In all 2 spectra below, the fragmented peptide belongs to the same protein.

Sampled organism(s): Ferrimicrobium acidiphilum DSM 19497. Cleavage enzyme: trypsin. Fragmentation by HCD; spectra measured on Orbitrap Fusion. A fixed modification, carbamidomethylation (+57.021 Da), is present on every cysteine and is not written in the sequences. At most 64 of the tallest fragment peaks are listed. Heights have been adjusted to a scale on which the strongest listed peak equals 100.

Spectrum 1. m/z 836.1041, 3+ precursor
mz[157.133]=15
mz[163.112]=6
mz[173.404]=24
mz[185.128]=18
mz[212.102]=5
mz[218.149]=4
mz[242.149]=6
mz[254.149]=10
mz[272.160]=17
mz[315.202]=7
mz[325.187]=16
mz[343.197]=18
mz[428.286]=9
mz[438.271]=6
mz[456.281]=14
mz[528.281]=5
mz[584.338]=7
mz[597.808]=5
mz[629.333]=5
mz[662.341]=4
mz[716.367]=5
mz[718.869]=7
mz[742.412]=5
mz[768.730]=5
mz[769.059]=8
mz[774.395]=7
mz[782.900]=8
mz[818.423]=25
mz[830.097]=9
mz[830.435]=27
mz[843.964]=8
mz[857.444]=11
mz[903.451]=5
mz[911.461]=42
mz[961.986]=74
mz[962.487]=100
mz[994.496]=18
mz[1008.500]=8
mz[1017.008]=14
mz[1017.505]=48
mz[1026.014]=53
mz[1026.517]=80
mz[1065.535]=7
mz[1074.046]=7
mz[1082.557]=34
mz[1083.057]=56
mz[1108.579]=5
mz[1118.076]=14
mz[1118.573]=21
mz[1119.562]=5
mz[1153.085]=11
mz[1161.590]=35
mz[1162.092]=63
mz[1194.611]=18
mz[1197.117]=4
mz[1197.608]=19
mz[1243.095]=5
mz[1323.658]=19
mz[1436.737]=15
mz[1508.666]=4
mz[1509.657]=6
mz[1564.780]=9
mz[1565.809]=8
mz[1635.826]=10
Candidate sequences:
1. LASALQTWAQLESLHDLTYFAK, 0.99
Peak identities: 157.13: a2 | 185.13: b2 | 218.15: y2 | 242.15: internal-LQ | 254.15: b3-H2O | 272.16: b3 | 315.20: a4 | 325.19: b4-H2O | 343.20: b4 | 428.29: a5 | 438.27: b5-H2O | 456.28: b5 | 528.28: y4 | 584.34: b6 | 597.81: y10^2 | 629.33: y5 | 718.87: y12^2 | 742.41: y6 | 774.40: y13-NH3^2 | 782.90: y13^2 | 818.42: y14^2 | 830.10: precursor-H2O^3 | 830.44: precursor-NH3^3 | 857.44: y7 | 911.46: y15^2 | 961.99: y16^2 | 962.49: y16^2 isotope | 994.50: y8 | 1017.01: y17-H2O^2 | 1017.51: y17-NH3^2 | 1026.01: y17^2 | 1026.52: y17^2 isotope | 1074.05: y18-NH3^2 | 1082.56: y18^2 | 1083.06: y18^2 isotope | 1118.08: y19^2 | 1118.57: y19^2 isotope | 1153.09: y20-NH3^2 | 1161.59: y20^2 | 1162.09: y20^2 isotope | 1194.61: y10 | 1197.12: y21^2 | 1323.66: y11 | 1436.74: y12 | 1564.78: y13 | 1635.83: y14

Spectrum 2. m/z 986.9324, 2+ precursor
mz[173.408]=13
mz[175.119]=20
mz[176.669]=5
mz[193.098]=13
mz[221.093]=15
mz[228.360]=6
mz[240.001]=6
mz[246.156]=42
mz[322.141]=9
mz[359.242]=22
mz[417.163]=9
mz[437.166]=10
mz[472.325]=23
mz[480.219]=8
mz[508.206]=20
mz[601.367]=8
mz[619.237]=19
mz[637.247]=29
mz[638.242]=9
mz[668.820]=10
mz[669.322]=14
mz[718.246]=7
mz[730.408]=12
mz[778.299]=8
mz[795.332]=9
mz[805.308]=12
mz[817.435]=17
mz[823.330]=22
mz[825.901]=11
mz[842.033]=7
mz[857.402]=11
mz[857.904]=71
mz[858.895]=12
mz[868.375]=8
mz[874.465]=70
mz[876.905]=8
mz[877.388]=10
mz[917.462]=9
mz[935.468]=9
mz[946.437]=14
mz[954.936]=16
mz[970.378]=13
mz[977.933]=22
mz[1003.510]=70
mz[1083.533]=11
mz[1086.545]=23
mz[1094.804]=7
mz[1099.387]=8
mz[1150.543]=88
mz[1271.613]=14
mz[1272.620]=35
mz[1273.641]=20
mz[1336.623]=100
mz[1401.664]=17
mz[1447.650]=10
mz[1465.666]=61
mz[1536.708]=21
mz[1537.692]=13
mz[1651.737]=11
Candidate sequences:
1. GYTDAEWM(+15.99)EGSEELIAR, 0.99
Peak identities: 175.12: y1 | 193.10: a2 | 221.09: b2 | 246.16: y2 | 322.14: b3 | 359.24: y3 | 417.16: internal-TDAE | 437.17: b4 | 472.33: y4 | 508.21: b5 | 601.37: y5 | 619.24: b6-H2O | 637.25: b6 | 668.82: y11^2 | 669.32: y11^2 isotope | 730.41: y6 | 795.33: a7 | 805.31: b7-H2O | 817.44: y7 | 823.33: b7 | 868.38: y15-NH3^2 | 874.47: y8 | 876.91: y15^2 | 954.94: precursor-CH4SO^2 | 970.38: b8 | 977.93: precursor-H2O^2 | 1003.51: y9 | 1086.55: y10-CH4SO | 1150.54: y10 | 1272.62: y11-CH4SO | 1336.62: y11 | 1401.66: y12-CH4SO | 1447.65: y12-H2O | 1465.67: y12 | 1536.71: y13 | 1651.74: y14

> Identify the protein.
Uncharacterized protein (FEAC_23570, A0A0D8FRH0).

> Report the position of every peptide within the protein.
LASALQTWAQLESLHDLTYFAK (7-28), GYTDAEWMEGSEELIAR (205-221).

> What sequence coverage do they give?
Coverage by residue: 39 of 294 (13%).